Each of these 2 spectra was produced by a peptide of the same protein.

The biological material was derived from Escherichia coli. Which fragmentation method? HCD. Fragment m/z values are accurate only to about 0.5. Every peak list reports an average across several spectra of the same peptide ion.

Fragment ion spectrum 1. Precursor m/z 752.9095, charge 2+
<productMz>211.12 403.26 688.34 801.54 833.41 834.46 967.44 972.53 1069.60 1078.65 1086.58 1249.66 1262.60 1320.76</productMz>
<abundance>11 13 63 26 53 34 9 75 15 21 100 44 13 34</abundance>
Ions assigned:
ion	m/z
y3	403.26
y6	688.34
y7	801.54
y9	972.53
y10	1086.58
y11	1249.66
y12	1320.76
y10-17	1069.60
Top candidate: ALAYNGNLTALDLR
Confidence in the match: confident

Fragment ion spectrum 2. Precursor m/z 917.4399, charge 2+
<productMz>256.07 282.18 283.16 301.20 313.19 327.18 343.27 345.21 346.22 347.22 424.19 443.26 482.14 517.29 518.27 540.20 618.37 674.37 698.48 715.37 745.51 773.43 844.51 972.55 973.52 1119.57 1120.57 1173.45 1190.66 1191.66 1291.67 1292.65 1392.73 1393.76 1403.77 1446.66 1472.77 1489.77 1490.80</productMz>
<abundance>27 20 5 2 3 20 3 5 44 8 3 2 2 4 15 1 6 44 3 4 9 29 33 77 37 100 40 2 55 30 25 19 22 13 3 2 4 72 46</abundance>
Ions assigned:
ion	m/z
y3	346.22
y5	518.27
y7	674.37
y8	773.43
y9	844.51
y11	972.55
y12	1119.57
y13	1190.66
y14	1291.67
y15	1392.73
y16	1489.77
y16(2+)	745.51
b4	345.21
b8	715.37
y4-18	443.26
y16-17	1472.77
b3-18	256.07
b4-18	327.18
b5-18	424.19
y11 isotope	973.52
y12 isotope	1120.57
y13 isotope	1191.66
y14 isotope	1292.65
y15 isotope	1393.76
y16 isotope	1490.80
Top candidate: GESAPTTAFGAAVVGGDNGR
Confidence in the match: confident

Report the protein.
Outer membrane protein assembly factor BamB (bamB, P77774).

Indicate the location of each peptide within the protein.
GESAPTTAFGAAVVGGDNGR (196-215), ALAYNGNLTALDLR (260-273).

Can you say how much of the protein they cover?
The peptides include 34 of the 392 residues of the protein (9%).